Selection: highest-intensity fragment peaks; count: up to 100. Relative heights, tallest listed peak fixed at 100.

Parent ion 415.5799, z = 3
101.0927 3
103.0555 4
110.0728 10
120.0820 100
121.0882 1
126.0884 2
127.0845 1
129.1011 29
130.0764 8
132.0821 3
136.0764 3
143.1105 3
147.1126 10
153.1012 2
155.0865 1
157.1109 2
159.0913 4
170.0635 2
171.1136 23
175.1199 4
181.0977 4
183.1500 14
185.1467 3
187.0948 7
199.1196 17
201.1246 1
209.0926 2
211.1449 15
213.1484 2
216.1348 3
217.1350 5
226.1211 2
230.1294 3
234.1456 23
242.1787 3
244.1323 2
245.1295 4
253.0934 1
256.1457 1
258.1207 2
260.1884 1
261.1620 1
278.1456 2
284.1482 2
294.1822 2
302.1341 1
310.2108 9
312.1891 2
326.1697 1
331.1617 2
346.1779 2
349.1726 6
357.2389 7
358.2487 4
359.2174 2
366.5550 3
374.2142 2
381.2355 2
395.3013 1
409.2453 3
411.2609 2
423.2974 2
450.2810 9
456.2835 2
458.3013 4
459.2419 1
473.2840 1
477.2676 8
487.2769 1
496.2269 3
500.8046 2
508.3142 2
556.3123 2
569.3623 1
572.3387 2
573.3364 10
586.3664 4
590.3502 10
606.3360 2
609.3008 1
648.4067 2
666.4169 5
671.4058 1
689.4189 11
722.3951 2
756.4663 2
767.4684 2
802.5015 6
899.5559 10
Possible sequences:
- FPTPLVIKDSK, 99%
Calculated monoisotopic mass: 1243.7176 Da
Explained intensity: 62%
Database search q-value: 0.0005
Precursor neutral mass: 1243.718 Da
Stretches of unproven order: none
Peak labels: 147.1126 -> y1+, 234.1456 -> y2+, 349.1726 -> y3+, 477.2676 -> y4+, 590.3502 -> y5+, 689.4189 -> y6+, 802.5015 -> y7+, 899.5559 -> y8+, 450.2810 -> y8++, 500.8046 -> y9++, 366.5550 -> y10+++, 245.1295 -> b2+, 346.1779 -> b3+, 556.3123 -> b5+, 129.1011 -> y1-H2O+, 216.1348 -> y2-H2O+, 331.1617 -> y3-H2O+, 230.1294 -> y4-H2O++, 572.3387 -> y5-H2O+, 671.4058 -> y6-H2O+, 217.1350 -> a2+, 183.1500 -> PL-CO internal, 211.1449 -> PL internal, 294.1822 -> TPL-H2O internal, 310.2108 -> PLV internal, 312.1891 -> TPL internal, 409.2453 -> PTPL internal, 411.2609 -> TPLV internal, 423.2974 -> PLVI internal, 456.2835 -> VIKD internal, 508.3142 -> PTPLV internal, 666.4169 -> PLVIKD internal, 120.0820 -> imm. F

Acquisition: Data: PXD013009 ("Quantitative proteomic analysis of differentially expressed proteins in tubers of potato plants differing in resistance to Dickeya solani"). The biological material was derived from Solanum tuberosum. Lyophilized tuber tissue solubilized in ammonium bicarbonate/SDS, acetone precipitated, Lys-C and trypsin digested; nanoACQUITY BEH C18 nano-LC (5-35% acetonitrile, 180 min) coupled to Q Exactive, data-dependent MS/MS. Recorded for this sample: material: tuber tissue. The proteins were cleaved with trypsin. Measured on Q Exactive.